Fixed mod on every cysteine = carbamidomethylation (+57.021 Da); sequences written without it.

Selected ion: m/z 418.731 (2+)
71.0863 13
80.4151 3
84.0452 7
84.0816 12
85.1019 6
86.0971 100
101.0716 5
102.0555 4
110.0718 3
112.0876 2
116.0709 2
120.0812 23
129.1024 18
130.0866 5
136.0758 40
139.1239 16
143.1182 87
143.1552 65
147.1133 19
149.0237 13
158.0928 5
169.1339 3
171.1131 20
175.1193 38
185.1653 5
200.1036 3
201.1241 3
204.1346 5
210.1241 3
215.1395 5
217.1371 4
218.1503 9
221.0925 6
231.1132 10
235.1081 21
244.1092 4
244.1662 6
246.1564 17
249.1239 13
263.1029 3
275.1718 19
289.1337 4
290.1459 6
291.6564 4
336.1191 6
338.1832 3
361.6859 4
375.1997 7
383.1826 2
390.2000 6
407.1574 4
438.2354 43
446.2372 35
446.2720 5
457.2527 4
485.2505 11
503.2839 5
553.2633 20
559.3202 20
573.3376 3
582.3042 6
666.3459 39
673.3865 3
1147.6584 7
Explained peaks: 84.0816: imm K-17; 86.0971: imm L/I; 129.1024: y1-18; 130.0866: y1-17; 136.0758: imm Y; 143.1182: a2; 147.1133: y1; 171.1131: b2; 201.1241: y2-17; 218.1503: y2; 221.0925: int. YG; 275.1718: y3; 336.1191: int. DYG; 407.1574: int. DYGA; 438.2354: y4; 553.2633: y5; 666.3459: y6
Proposed sequence: AVLDYGAK
Reliability: 99%
Competing matches: nothing close
PTMs: none
Intensity explained: 51%
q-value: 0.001
Probably mixed in: EFIAEAR, charge 2, m/z 418.22; its peaks: 175.1193: y1; 246.1564: y2; 375.1997: y3; 390.2000: b3; 446.2372: y4; 559.3202: y5

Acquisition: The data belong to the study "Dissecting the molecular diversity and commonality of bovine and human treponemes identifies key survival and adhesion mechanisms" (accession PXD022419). Digestion enzyme: trypsin. Mass spectrometer: Q Exactive.